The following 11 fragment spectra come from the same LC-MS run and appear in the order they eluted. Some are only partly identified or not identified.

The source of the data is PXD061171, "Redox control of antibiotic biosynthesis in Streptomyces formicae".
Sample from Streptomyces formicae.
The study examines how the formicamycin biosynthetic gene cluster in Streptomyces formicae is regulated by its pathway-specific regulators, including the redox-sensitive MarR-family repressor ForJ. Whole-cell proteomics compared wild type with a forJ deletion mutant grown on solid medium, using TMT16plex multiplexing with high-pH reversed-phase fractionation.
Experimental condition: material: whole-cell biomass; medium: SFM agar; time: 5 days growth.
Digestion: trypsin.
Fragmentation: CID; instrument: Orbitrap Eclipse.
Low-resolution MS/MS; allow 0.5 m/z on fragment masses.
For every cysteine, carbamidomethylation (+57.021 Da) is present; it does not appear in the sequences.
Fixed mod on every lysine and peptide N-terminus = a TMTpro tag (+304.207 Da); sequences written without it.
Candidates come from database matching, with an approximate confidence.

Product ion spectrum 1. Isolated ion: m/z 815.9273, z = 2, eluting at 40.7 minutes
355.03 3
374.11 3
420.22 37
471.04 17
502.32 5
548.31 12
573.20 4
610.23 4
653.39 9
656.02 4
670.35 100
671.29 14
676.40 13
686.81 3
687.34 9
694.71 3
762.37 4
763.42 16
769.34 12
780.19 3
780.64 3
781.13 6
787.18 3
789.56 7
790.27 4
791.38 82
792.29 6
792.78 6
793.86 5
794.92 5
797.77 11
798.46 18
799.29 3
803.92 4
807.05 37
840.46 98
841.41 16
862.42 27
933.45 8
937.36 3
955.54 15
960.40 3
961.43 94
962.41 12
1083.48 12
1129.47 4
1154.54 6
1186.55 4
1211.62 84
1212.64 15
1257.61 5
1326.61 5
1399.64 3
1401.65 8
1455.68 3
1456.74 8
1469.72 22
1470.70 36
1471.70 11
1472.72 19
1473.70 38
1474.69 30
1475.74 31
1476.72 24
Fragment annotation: y8 = 670.35, y10 = 840.46, b7 = 961.43, y14 = 1211.62, b5 = 791.38, b1 = 420.22, parent-H2O 2+ = 807.05, b6 = 862.42, a5 = 763.42, y10 isotope = 841.41, y11 = 955.54, y14 isotope = 1212.64, y8 isotope = 671.29, b4 = 676.40, b7 isotope = 962.41, y12 = 1083.48, y9 = 769.34, b3 = 548.31, y8-NH3 = 653.39, a7 = 933.45, b14 = 1456.74, b5 isotope = 792.29, y13 = 1154.54, b11 = 1257.61, y6 = 502.32, b9 = 1129.47, b10 = 1186.55, y7 = 573.20, y4 = 374.11
Peptide call: DGAQDAVPAGAGAAR
Match confidence: 0.99
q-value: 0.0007; Organism: Streptomyces formicae; Neutral mass: 1629.840 Da

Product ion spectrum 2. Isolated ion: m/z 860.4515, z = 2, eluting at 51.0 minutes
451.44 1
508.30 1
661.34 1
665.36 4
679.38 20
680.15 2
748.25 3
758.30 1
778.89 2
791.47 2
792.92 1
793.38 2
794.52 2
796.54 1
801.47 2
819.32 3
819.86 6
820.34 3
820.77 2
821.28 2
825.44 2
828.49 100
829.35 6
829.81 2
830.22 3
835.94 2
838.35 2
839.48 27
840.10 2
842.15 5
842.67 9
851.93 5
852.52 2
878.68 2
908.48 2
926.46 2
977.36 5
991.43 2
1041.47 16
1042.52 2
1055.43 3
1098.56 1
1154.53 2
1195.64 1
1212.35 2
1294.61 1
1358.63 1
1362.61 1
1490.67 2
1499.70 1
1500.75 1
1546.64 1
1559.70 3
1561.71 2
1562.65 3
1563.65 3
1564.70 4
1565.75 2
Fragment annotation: y4 = 679.38, b7 = 1041.47, b4 = 665.36, y7 = 1055.43, b6 = 926.46, b7 isotope = 1042.52, y2 = 508.30
Peptide call: GGFVM(+15.99)NN(+0.98)GNGK
Match confidence: 0.99
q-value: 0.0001; Organism: Streptomyces formicae; Neutral mass: 1718.888 Da

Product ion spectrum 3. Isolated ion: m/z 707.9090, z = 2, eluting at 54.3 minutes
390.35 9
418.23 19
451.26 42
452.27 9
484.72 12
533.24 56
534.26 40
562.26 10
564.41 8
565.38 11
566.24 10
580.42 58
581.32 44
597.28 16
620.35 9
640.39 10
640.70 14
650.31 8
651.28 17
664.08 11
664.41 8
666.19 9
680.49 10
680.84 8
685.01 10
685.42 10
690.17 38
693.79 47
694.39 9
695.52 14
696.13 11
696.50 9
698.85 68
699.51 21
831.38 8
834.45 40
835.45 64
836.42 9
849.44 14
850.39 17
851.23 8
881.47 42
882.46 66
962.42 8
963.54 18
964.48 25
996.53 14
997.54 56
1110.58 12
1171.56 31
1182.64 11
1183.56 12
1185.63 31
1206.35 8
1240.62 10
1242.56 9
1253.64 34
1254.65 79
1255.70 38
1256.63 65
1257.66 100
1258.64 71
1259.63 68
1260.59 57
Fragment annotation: y2 = 580.42, b2 = 533.24, y5 = 881.47, y1 = 451.26, b5 = 834.45, b1 = 418.23, b6 = 963.54, y3 = 695.52, y6 = 996.53, a1 = 390.35, b3 = 620.35, y1 isotope = 452.27
Peptide call: IDSVDEK at M+1
Match confidence: 0.99
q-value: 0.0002; Organism: Streptomyces formicae; Neutral mass: 1413.803 Da (M+1 peak)

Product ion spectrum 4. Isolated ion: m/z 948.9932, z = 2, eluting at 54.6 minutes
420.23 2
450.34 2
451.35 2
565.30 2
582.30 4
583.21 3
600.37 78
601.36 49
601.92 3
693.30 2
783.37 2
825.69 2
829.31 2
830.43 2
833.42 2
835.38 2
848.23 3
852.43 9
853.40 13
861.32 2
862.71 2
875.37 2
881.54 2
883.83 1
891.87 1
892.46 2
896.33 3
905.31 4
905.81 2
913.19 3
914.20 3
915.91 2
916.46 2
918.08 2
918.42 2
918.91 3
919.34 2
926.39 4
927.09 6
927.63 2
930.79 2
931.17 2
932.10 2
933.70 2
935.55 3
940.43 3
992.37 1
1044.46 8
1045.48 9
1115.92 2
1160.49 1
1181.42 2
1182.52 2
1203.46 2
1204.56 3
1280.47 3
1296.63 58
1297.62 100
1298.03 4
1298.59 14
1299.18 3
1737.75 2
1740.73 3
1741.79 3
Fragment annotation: y6 = 600.37, b8 = 1296.63, b4 = 852.43, y10 = 1044.46, y6-H2O = 582.30, b4-NH3 = 835.38
Peptide call: RFEDLSEDPGTVAR at M+1
Match confidence: 0.75
Neutral mass: 1895.972 Da (M+1 peak)

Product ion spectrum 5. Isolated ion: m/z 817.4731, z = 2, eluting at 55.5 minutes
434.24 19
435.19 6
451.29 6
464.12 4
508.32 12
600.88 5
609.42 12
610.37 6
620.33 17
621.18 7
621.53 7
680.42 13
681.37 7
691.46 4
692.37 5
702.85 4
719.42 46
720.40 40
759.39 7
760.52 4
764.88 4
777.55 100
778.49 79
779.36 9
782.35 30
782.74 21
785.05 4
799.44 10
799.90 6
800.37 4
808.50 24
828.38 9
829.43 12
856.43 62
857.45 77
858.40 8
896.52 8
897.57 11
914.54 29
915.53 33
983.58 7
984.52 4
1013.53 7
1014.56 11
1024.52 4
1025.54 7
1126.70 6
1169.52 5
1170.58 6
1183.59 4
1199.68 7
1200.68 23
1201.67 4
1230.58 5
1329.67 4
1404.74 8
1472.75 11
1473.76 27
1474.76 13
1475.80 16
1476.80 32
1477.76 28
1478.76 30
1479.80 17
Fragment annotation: y5 = 777.55, b4 = 856.43, b3 = 719.42, y6 = 914.54, b1 = 434.24, b2 = 620.33, y4 = 680.42, y2 = 508.32, y3 = 609.42, y6-NH3 = 897.57, y6-H2O = 896.52, b2 isotope = 621.18, y8 = 1199.68, y7 = 1013.53, y5-H2O = 759.39, y4 isotope = 681.37, b1 isotope = 435.19, y1 = 451.29, a3 = 691.46, b6 = 1024.52
Peptide call: EWVHPATGK at M+1
Match confidence: 0.99
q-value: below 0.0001; Organism: Streptomyces formicae; Neutral mass: 1632.932 Da (M+1 peak)

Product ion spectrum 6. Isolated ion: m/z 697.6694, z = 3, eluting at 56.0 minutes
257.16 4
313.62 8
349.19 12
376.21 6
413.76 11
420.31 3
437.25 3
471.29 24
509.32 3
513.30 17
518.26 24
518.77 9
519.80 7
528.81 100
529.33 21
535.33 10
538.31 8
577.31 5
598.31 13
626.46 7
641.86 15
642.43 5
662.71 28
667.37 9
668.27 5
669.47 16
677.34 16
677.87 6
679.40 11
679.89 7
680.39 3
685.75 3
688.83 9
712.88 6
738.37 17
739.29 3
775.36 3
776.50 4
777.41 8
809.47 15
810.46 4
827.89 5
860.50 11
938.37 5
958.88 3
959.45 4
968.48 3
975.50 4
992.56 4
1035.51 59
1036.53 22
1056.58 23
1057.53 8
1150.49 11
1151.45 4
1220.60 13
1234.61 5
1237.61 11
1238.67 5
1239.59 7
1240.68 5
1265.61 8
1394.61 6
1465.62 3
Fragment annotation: b7 2+ = 528.81, y9 = 1035.51, b6 2+ = 471.29, y9 2+ = 518.26, b7 = 1056.58, y9 isotope = 1036.53, b2 = 513.30, y6 = 738.37, b10 2+ = 677.34, a4 = 669.47, y7 = 809.47, b9 2+ = 641.86, b4 2+ = 349.19, b5 2+ = 413.76, y10 = 1150.49, b4-H2O = 679.40, y12-H2O 2+ = 688.83, y5 = 667.37, y11 = 1265.61, y4 = 538.31, b12 2+ = 777.41, b3 2+ = 313.62, b7 isotope = 1057.53, b3 = 626.46, b11 2+ = 712.88, b1 = 376.21, y12 = 1394.61, b8 2+ = 577.31, y8 = 938.37, y5 isotope = 668.27, b13 2+ = 827.89, b2 2+ = 257.16, y10 isotope = 1151.45, y7 isotope = 810.46, y3 = 437.25, y6 isotope = 739.29, y13 = 1465.62, y9-H2O 2+ = 509.32, y3-NH3 = 420.31, b15 2+ = 958.88
Peptide call: AHLAEDDPEAAETFDR
Match confidence: 0.99
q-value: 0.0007; Organism: Streptomyces formicae; Neutral mass: 2089.986 Da

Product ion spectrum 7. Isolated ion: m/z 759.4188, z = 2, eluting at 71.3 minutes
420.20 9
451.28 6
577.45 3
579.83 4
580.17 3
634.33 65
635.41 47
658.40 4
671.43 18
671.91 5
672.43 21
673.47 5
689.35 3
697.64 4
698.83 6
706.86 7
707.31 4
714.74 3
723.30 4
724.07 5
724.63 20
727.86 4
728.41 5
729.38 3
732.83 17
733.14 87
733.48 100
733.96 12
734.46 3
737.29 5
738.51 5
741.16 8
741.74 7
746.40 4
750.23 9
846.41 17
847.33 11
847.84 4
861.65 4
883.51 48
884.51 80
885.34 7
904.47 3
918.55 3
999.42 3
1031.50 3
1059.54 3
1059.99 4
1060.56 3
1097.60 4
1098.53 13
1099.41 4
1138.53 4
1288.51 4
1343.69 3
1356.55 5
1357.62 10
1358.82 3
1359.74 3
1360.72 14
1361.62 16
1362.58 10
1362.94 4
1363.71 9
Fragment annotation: nothing assigned
Peptide call: no reliable match
Neutral mass: 1516.823 Da

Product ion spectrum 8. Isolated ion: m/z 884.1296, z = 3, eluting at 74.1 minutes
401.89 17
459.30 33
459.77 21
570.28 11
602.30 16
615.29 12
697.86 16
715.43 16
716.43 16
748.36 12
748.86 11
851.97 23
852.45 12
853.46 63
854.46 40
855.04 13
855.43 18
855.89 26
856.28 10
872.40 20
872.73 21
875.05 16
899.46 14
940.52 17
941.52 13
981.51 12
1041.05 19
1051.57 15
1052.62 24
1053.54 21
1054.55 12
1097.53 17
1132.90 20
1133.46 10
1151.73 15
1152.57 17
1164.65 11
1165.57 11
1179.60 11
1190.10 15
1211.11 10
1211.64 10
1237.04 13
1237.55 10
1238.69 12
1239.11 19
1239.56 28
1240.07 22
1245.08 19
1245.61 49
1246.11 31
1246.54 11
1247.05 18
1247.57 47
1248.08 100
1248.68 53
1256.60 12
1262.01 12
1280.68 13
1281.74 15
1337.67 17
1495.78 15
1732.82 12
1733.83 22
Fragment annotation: y7 = 853.46, y7 isotope = 854.46, b5 2+ = 459.30, b12 2+ = 855.89, y15 = 1733.83, b19 2+ = 1239.11, b15 2+ = 1041.05, b4 2+ = 401.89, b16 2+ = 1097.53, y8 = 940.52, b9 2+ = 697.86, b18 2+ = 1190.10, b13 2+ or b5-H2O = 899.46, b8 = 1280.68, y8 isotope = 941.52, y11 = 1256.60, b7 = 1179.60, y5 = 570.28, b17 2+ = 1133.46
Peptide call: LIRDDYVTNSN(+0.98)NSPWLANPR
Match confidence: 0.50
Alternatives: LIRDDYVTNSNNSPWLANPR at M+1 (0.25); LIRDDYVTNSNN(+0.98)SPWLANPR (0.10)
Deamidation and a 13C precursor both add about 1 Da.
Organism: Streptomyces formicae; Neutral mass: 2649.367 Da

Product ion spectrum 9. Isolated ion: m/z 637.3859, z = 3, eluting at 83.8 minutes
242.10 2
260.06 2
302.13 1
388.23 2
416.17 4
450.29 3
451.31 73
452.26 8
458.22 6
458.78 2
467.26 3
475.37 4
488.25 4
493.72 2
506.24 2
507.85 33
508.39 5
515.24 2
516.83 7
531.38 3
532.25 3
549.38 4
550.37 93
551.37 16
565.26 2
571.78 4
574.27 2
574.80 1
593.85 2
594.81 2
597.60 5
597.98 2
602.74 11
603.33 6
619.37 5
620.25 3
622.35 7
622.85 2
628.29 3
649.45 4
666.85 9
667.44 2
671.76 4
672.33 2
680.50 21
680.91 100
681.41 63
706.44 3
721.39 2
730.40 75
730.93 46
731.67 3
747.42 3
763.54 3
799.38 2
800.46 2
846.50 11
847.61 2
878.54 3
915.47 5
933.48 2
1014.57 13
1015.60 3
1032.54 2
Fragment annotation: b11 2+ = 680.91, y2 = 550.37, b12 2+ = 730.40, y1 = 451.31, b7-H2O 2+ = 507.85, y2 isotope = 551.37, b7-H2O = 1014.57, b9 2+ = 602.74, b5 = 846.50, y1 isotope = 452.26, b7 2+ = 516.83, y3 = 649.45, y4 = 706.44, b7-H2O isotope = 1015.60, b2 = 531.38, b6 2+ = 467.26, y5 = 763.54, b4 = 747.42, y6 = 878.54, b5 isotope = 847.61, b6 = 933.48, b7 = 1032.54
Peptide call: LLSEVSVDGGVVK
Match confidence: 0.99
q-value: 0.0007; Organism: Streptomyces formicae; Neutral mass: 1909.136 Da

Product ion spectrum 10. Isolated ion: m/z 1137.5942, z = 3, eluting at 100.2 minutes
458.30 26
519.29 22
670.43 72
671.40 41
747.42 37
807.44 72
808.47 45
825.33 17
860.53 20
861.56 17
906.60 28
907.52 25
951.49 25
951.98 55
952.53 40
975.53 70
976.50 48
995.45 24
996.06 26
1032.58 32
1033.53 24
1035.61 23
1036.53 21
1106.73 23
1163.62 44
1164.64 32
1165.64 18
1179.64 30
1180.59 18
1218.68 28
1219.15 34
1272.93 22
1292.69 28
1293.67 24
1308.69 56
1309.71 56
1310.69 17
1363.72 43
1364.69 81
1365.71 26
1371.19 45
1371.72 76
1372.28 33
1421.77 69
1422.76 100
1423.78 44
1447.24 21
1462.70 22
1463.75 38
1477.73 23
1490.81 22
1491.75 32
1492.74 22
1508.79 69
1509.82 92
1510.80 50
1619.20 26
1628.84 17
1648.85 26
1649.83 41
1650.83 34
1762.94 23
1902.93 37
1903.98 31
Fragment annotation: y7 = 807.44, y6 = 670.43, b6 = 975.53, b11 = 1508.79, b10 = 1421.77, b9 = 1308.69, b9 isotope = 1309.71, y18 2+ = 951.98, b6 isotope = 976.50, y7 isotope = 808.47, b23 2+ = 1371.19, y11 = 1163.62, y13 = 1363.72, y6 isotope = 671.40, b4 = 747.42, b7 = 1032.58, y11 isotope = 1164.64, b8 = 1179.64, y12 = 1292.69, y8 = 906.60, y4 = 458.30, y15 = 1648.85, y19 2+ = 995.45, y12 isotope = 1293.67, b7 isotope = 1033.53, y9 = 1035.61, y10 = 1106.73, y14 = 1462.70, b11-H2O = 1490.81, b2 = 519.29, b5 = 860.53, b8 isotope = 1180.59, y15 2+ = 825.33
Peptide call: VDVELDGFEISPGVWVAEGAEVHPDAVLR at M+1
Match confidence: 0.99
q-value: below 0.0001; Neutral mass: 3409.761 Da (M+1 peak)

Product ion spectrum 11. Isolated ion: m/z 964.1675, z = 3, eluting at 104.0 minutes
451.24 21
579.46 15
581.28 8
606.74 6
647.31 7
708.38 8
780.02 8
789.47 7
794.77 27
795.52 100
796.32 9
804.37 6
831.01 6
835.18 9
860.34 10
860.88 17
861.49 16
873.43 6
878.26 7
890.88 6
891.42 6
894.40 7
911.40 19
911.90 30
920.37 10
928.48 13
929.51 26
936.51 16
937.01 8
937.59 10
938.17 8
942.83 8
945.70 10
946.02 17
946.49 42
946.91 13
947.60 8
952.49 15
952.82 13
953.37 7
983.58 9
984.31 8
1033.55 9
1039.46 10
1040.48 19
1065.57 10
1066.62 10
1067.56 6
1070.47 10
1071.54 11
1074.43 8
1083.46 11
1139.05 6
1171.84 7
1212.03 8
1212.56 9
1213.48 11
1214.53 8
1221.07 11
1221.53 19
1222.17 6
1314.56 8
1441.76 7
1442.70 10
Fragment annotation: y4 = 795.52, y1 = 451.24, b13 2+ = 911.40, b12 2+ = 860.88, y2 = 579.46, b6 = 952.49, b19 2+ = 1221.07, b7 = 1065.57, b14-H2O 2+ = 945.70, y7 = 1070.47, y6 = 983.58, b8 = 1212.56, y3 = 708.38, b10 = 1441.76, b3 = 647.31, y12-H2O 2+ = 831.01
Peptide call: NLDAAYLFTQFMTSSTSQ(+0.98)QK
Match confidence: 0.80
Alternatives: NLDAAYLFTQFMTSSTSQQ(+0.98)K (0.10)
The site of the modification is ambiguous.
Organism: Streptomyces formicae; Neutral mass: 2889.481 Da